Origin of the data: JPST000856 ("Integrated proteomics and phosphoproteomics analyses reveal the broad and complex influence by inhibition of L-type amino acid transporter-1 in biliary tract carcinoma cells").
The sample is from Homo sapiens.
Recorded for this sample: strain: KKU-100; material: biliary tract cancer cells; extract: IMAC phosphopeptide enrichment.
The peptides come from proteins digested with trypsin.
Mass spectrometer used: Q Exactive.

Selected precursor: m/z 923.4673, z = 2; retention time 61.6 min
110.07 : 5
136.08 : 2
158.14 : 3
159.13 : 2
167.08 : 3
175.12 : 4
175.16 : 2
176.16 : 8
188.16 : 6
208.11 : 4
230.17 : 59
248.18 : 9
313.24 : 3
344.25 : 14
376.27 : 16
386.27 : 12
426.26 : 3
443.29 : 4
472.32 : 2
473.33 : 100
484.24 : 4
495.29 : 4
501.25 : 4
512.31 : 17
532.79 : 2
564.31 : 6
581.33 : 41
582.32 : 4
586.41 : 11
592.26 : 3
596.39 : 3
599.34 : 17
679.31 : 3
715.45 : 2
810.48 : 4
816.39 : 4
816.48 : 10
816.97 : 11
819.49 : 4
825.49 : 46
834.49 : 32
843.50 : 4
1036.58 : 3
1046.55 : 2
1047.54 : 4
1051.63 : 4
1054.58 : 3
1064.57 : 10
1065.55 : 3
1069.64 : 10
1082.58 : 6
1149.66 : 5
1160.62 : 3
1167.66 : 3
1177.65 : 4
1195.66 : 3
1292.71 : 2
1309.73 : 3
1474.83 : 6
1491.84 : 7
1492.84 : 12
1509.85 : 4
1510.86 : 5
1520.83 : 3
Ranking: {"[TMT6plex]-RGS[Phospho]S[Phospho]PGSLEIPK[TMT6plex]": "40%", "[TMT6plex]-RGSS[Phospho]PGS[Phospho]LEIPK[TMT6plex]": "35%", "[TMT6plex]-RGS[Phospho]SPGS[Phospho]LEIPK[TMT6plex]": "25%"}
Same sequence; the site is what is uncertain.
Protein match: Ral GTPase-activating protein subunit alpha-1 (RALGAPA1, Q6GYQ0)
Position in protein: 858-869
Protein's organism: Homo sapiens
Precursor neutral mass: 1844.920 Da
Annotation, taking the likeliest candidate:
376.27 → y1
473.33 → y2
586.41 → y3
715.45 → y4
1069.64 → y8
386.27 → b1
443.29 → b2
1051.63 → y8-H2O
426.26 → b2-NH3
512.31 → b3-H3PO4
679.31 → b4-H3PO4
484.24 → internal-PGSLE
230.17 → intact tag